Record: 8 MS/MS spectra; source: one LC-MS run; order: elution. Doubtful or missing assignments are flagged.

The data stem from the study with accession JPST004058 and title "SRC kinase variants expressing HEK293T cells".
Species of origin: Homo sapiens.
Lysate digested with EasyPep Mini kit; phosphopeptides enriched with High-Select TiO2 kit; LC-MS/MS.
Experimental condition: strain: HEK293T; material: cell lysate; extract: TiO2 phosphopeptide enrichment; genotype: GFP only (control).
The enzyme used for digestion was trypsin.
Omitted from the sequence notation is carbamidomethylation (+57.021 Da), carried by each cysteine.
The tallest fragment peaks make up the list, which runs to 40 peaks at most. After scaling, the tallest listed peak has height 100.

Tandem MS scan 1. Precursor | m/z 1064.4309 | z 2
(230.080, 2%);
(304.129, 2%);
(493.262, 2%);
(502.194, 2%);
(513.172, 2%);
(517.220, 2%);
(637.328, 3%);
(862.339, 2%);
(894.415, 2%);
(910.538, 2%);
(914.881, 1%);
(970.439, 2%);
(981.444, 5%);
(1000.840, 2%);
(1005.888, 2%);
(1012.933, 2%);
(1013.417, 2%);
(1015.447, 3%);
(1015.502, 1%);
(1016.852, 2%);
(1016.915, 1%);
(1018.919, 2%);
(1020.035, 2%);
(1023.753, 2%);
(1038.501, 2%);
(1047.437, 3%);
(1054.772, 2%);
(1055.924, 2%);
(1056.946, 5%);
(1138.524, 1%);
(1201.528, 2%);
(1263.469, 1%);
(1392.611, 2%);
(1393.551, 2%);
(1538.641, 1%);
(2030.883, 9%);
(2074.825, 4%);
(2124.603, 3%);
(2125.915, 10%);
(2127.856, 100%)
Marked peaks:
m/z 493.262: y5
m/z 637.328: y7 +GS
m/z 894.415: y9 +QE
m/z 981.444: y10 +S
m/z 862.339: y17++
m/z 1538.641: y16-H3PO4
m/z 1393.551: b14-H3PO4
m/z 1015.447: precursor-H3PO4++
m/z 1055.924: precursor-NH3++
m/z 2127.856: precursor
Top hit: FSGISGCS(ph)DGVSQEGSASSTK
P(correct): 65%
Other contenders: FSGIS(ph)GCSDGVSQEGSASSTK, probability 20%
The peaks do not settle the modification site.

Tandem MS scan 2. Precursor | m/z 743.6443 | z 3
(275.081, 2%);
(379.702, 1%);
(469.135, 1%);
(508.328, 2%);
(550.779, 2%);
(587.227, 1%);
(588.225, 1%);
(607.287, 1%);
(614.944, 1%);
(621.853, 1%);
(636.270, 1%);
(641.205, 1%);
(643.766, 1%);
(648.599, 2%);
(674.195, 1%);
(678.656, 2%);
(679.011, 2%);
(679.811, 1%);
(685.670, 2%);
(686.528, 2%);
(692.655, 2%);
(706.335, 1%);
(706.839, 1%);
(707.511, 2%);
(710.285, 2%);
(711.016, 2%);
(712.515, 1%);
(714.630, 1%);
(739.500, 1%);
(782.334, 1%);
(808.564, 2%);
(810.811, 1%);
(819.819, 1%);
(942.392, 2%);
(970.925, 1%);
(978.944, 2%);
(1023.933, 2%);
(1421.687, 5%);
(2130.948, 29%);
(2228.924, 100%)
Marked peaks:
m/z 706.335: y6
m/z 587.227: y9++ +HYS(ph)
m/z 643.766: y10++ +L
m/z 819.819: b14++
m/z 782.334: b7-NH3
m/z 379.702: b8-H3PO4++
m/z 810.811: b14-H2O++
m/z 942.392: b17-H3PO4++
m/z 2228.924: precursor
Top hit: S(ph)PPRPSPGSLHYS(ph)DEDVTK
P(correct): 45%
Other contenders: S(ph)PPRPSPGSLHY(ph)SDEDVTK, probability 15%; SPPRPS(ph)PGSLHYS(ph)DEDVTK, probability 15%; SPPRPS(ph)PGSLHY(ph)SDEDVTK, probability 10%
The peaks do not settle the modification site.

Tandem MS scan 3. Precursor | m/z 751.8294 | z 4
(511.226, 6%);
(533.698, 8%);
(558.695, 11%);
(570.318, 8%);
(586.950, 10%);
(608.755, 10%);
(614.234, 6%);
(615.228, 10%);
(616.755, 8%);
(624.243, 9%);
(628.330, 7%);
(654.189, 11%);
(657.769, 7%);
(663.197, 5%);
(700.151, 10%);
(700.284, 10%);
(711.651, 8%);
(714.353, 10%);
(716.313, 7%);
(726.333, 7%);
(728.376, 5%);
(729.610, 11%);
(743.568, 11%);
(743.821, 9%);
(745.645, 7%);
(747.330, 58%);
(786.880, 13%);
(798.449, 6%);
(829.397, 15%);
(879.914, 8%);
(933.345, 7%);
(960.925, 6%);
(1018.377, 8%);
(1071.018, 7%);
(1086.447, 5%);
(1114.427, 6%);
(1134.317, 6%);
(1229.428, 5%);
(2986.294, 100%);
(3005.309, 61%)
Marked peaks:
m/z 570.318: y10++
m/z 728.376: y13++ +NSD
m/z 829.397: y15++ +SD
m/z 879.914: y16++ +T
m/z 586.950: y16+++
m/z 933.345: b17++
m/z 615.228: b11-NH3++
m/z 747.330: precursor-H2O++++
Top hit: QSSEEHS(ph)PNGLTSDNSDGQGERPLNLR
P(correct): 40%
Other contenders: QS(ph)SEEHSPNGLTSDNSDGQGERPLNLR, probability 10%; QSS(ph)EEHSPNGLTSDNSDGQGERPLNLR, probability 10%
The peaks do not settle the modification site.

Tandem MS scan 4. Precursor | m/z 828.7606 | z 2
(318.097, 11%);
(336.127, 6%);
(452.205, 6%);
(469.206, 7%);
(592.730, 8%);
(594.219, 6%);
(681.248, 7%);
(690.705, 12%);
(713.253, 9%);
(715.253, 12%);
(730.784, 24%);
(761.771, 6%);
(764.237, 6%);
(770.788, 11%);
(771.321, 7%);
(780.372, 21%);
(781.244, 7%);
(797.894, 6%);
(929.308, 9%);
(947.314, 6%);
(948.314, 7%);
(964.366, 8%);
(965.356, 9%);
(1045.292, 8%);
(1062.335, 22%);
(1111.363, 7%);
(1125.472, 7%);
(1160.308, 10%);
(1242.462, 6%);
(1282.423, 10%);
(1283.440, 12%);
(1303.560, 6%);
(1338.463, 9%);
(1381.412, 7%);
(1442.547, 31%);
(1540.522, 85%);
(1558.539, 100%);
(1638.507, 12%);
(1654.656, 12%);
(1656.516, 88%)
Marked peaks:
m/z 781.244: y6
m/z 1045.292: y8 +S(ph)P
m/z 1160.308: y9 +D
m/z 690.705: y11++ +GY
m/z 764.237: y12++ +F
m/z 318.097: y3-H3PO4
m/z 947.314: y8-H3PO4
m/z 1062.335: y9-H3PO4
m/z 1282.423: y11-H3PO4
m/z 715.253: y12-H3PO4++
m/z 594.219: b5-H2O
m/z 681.248: b6-H3PO4
m/z 1338.463: b11-H2O
m/z 713.253: b12-H3PO4++
m/z 1656.516: precursor
m/z 948.314: y8-H3PO4 13C
Top hit: EFGYDS(ph)PHDLDS(ph)D
P(correct): 99%

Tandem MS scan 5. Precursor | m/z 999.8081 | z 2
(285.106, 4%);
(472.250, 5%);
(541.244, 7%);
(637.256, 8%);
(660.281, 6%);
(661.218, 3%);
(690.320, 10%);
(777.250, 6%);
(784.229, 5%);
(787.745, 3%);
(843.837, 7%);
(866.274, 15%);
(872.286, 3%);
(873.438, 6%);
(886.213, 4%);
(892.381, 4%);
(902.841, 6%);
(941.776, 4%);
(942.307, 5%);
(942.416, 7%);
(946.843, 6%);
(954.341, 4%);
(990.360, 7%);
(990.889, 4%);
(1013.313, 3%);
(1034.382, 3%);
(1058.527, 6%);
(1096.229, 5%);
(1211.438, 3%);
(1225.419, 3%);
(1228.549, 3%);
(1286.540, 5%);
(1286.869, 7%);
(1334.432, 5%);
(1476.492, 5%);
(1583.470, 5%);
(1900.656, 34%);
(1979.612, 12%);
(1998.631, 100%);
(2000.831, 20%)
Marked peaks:
m/z 690.320: b6
m/z 1334.432: b11
m/z 1583.470: y12-H3PO4
m/z 954.341: b8-H2O
m/z 1034.382: b9-H3PO4
m/z 1998.631: precursor
Top hit: GLFQDEDS(ph)CSDCS(ph)YR
P(correct): 30%
Other contenders: GLFQDEDSCS(ph)DCS(ph)YR, probability 20%; GLFQDEDS(ph)CS(ph)DCSYR, probability 15%; GLFQDEDSCSDCS(ph)Y(ph)R, probability 5%
The peaks do not settle the modification site.

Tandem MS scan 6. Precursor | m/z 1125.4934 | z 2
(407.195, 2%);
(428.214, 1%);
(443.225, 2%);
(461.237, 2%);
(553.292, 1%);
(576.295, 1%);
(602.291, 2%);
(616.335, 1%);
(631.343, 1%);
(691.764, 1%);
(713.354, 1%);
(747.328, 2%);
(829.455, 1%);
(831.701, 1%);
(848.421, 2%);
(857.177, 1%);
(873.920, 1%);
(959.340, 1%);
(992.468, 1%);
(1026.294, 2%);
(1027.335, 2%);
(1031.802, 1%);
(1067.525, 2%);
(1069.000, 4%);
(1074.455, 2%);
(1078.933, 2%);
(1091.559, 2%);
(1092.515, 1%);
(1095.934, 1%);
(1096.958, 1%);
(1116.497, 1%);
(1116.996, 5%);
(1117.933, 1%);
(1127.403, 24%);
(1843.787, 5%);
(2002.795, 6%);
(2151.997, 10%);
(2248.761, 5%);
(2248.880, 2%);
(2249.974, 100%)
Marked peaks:
m/z 461.237: y4
m/z 631.343: y6 +LG
m/z 1843.787: y18
m/z 407.195: b4
m/z 848.421: b9
m/z 992.468: b11 +GS
m/z 443.225: y4-H2O
m/z 1116.497: precursor-H2O++
m/z 1116.996: precursor-NH3++
m/z 2249.974: precursor
Top hit: SAFTPATATGSS(ph)PS(ph)PVLGQGEK
P(correct): 55%

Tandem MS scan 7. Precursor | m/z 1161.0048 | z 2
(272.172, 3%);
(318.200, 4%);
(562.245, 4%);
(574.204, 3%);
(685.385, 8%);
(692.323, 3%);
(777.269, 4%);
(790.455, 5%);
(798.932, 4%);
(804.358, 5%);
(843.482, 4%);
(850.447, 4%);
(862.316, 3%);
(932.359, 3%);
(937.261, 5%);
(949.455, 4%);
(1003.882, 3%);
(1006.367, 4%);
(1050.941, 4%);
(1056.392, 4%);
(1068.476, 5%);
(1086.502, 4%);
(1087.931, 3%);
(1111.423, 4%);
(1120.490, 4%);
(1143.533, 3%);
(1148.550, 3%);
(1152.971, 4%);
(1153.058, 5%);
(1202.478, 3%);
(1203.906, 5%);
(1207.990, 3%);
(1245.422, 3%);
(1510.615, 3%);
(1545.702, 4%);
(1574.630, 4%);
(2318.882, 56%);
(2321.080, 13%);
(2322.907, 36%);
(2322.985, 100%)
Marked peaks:
m/z 272.172: y2 +PR
m/z 1148.550: y10
m/z 574.204: b7
m/z 932.359: b11
m/z 850.447: y8-H3PO4
Top hit: ADGGTGDSSPSPGSSLPS(ph)PLSDPR
P(correct): 35%
Other contenders: ADGGTGDSSPSPGSSLPSPLS(ph)DPR, probability 20%
The peaks do not settle the modification site.

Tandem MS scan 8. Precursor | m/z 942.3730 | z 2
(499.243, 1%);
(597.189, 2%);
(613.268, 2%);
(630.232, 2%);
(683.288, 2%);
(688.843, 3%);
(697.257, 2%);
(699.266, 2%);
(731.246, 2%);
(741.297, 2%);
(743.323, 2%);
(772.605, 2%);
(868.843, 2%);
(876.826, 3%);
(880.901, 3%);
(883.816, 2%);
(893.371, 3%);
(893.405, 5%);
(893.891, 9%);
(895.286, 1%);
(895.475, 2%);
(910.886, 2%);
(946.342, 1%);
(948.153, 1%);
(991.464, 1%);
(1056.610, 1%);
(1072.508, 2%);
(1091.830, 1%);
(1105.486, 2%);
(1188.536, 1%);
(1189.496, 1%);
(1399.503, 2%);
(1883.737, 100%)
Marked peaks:
m/z 743.323: y6
m/z 895.286: b7
m/z 1399.503: b11
m/z 876.826: b14++ +DTH
m/z 1883.737: precursor
Top hit: RDPEDS(ph)DVFEEDTHL
P(correct): 90%